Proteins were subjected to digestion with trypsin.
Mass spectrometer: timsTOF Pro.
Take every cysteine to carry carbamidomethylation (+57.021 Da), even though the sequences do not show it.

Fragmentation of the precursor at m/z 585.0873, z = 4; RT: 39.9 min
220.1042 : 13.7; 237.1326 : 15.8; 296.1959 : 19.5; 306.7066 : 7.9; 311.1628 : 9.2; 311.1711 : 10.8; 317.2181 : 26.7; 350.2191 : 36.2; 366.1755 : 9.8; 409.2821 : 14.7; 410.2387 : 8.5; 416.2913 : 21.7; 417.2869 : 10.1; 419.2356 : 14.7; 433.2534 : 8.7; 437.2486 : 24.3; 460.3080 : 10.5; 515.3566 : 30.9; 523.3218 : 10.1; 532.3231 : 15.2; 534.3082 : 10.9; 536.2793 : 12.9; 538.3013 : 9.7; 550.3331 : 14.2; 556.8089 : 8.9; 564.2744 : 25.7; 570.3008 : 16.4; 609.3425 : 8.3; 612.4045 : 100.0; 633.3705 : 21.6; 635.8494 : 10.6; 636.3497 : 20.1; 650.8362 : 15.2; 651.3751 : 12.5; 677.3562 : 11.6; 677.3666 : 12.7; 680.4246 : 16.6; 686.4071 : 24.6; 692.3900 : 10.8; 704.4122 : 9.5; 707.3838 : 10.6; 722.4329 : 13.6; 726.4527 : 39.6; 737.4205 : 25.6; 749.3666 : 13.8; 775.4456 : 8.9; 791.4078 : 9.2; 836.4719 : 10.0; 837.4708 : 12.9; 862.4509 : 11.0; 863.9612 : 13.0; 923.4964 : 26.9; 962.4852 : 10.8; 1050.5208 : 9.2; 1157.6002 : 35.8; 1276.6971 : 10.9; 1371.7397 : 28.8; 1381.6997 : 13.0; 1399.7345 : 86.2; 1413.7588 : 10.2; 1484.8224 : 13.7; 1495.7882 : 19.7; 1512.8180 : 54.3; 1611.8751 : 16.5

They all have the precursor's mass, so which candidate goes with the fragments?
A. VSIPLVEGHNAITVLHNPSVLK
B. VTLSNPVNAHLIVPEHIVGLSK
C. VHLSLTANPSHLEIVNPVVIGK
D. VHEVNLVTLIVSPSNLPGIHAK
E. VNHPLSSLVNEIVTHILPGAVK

C, which is VHLSLTANPSHLEIVNPVVIGK. Compare the matched b and y ions: 0 for A, 0 for B, 18 for C, 2 for D and 1 for E.

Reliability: very high, 99%
Fragment matches: y6 (612.4045), b13 (1399.7345), b14 (1512.8180), y7 (726.4527), b3 (350.2191), b11 (1157.6002), y5 (515.3566), a13 (1371.7397), y3 (317.2181), int PSHLE (564.2744), b4 (437.2486), y4 (416.2913), b6-18 (633.3705), b14-17 (1495.7882), int PVV (296.1959), b15 (1611.8751), b11-18^2 (570.3008), b2 (237.1326), b5-18 (532.3231), int PVVI (409.2821), b4-18 (419.2356), b5 (550.3331), y14-17 (1484.8224), b7 (722.4329), b13-18 (1381.6997), int PSHLEI (677.3666), b6 (651.3751), int VNP (311.1711), b12^2 (635.8494), b8 (836.4719), b7-18 (704.4122), int VNPV (410.2387), y6^2 (306.7066)